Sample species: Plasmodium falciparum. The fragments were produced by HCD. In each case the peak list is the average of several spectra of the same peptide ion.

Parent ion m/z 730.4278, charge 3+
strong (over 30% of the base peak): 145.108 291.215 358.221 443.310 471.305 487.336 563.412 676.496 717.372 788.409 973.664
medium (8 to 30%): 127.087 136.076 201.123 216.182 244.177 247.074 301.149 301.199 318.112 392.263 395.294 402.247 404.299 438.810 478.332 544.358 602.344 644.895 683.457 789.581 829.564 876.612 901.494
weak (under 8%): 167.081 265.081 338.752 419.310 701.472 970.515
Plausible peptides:
1. [iTRAQ4plex]-VNIMDALSNNPSLIK[iTRAQ4plex]K[iTRAQ4plex], 99%
Formula: C88[13C]9H169N24[15N]3O27S; Explained intensity: 89%
Explained peaks: tag ion at 145.108, internal LS at 201.123, a1 at 216.182, b1 at 244.177, internal MD at 247.074, y1 at 291.215, internal MDA at 318.112, y3^2+ at 338.752, b2 at 358.221, y4^2+ at 395.294, y5^2+ at 438.810, a3 at 443.310, b3 at 471.305, y6-H2O^2+ at 478.332, y6^2+ at 487.336, y7^2+ at 544.358, y2 at 563.412, b4 at 602.344, y9^2+ at 644.895, y3 at 676.496, internal PSLIK[iTRAQ4plex] at 683.457, b5 at 717.372, b6 at 788.409, y4 at 789.581, y5 at 876.612, b7 at 901.494, b8-H2O at 970.515, y6 at 973.664